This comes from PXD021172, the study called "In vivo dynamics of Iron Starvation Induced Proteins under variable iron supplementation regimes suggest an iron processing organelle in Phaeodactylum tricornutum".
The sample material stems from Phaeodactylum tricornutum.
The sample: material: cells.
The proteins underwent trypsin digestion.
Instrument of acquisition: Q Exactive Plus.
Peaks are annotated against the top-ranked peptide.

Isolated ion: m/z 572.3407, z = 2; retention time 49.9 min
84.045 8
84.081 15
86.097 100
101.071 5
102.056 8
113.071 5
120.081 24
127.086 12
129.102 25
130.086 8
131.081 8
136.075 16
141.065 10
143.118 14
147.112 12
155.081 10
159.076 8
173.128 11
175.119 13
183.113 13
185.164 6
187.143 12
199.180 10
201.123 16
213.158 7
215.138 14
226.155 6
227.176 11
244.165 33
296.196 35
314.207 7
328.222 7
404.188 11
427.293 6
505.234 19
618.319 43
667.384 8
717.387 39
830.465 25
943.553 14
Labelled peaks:
y(1) +R	175.119
y(3) +GD[+57.0215]	404.188
y(4) +T	505.234
y(5) +I	618.319
y(6) +V	717.387
y(7) +L	830.465
y(8) +L	943.553
b(2) +VT	201.123
b(3) +L	314.207
b(4) +L	427.293
b(2)-H2O	183.113
b(3)-H2O	296.196
a(2)	173.128
internal TG-CO	131.081
internal TG-H2O	141.065
internal TG	159.076
internal LV-CO	185.164
internal TL-CO	187.143
internal LL-CO	199.180
internal LV	213.158
internal TL	215.138
internal LL	227.176
internal TLL	328.222
imm(L/I)	86.097
Proposed sequence: VTLLVITGD[+57.0215]R (prob. 75%)
Precursor neutral mass: 1142.667 Da